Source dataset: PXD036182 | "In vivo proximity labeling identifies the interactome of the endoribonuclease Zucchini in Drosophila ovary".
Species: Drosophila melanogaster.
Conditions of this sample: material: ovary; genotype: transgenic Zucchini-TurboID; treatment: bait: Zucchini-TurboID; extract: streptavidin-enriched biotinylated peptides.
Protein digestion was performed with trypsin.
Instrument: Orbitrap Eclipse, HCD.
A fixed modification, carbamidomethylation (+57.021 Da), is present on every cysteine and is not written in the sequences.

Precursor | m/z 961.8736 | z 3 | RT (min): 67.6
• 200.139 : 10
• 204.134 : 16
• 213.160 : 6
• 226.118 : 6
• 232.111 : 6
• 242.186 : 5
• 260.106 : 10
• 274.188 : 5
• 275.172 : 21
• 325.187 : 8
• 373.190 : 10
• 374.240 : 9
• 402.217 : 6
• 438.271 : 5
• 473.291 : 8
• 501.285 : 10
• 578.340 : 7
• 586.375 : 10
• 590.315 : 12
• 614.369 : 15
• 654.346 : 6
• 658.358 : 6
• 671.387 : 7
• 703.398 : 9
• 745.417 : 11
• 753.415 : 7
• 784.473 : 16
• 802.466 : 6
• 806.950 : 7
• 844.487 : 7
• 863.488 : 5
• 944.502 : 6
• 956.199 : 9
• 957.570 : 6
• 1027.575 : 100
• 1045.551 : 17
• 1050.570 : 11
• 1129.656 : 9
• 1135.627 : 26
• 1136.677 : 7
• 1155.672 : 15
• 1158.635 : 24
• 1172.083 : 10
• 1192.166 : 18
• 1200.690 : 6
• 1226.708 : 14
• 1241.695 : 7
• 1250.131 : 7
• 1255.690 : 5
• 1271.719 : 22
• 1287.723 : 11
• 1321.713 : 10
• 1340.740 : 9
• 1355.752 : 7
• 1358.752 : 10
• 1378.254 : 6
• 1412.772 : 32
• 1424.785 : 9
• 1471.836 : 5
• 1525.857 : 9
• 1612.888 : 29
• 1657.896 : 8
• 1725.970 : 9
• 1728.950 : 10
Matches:
#1 KLCVLGLCTLISLGEAKPQVLSEVAGK | confident
Formula: C127H223N33O38S2 | Monoisotopic mass: 2882.5973 Da | Share of listed intensity explained: 87% | Protein: GH01576p (msk, Q86NK4) | Species: Drosophila melanogaster | Observed mass: 2882.599 Da | Residues the ladder does not order: P18-Q19, S22-E23, G26-K27
Fragment matches:
200.139 → internal-AK
204.134 → y2
213.160 → internal-VL
226.118 → internal-PQ
232.111 → internal-CV-CO
242.186 → b2
260.106 → internal-CV
275.172 → y3
325.187 → internal-PQV
373.190 → internal-LCV
374.240 → y4
402.217 → b3
438.271 → internal-PQVL
473.291 → a4
501.285 → b4
578.340 → y11(2+)
586.375 → a5
590.315 → y6
614.369 → b5
654.346 → internal-PQVLSE
671.387 → b6
703.398 → y7
784.473 → b7
802.466 → y8
806.950 → y16(2+)
863.488 → y17(2+)
944.502 → b8
956.199 → p-NH3(3+)
1027.575 → y10
1045.551 → b9
1050.570 → y20(2+)
1135.627 → y22(2+)
1155.672 → y11
1158.635 → b10
1192.166 → y23(2+)
1226.708 → y12
1241.695 → y24(2+)
1255.690 → b23(2+)
1271.719 → b11
1321.713 → y25(2+)
1340.740 → b25(2+)
1355.752 → y13
1358.752 → b12
1378.254 → y26(2+)
1412.772 → y14
1471.836 → b13
1525.857 → y15
1612.888 → y16
1657.896 → b15
1725.970 → y17
1728.950 → b16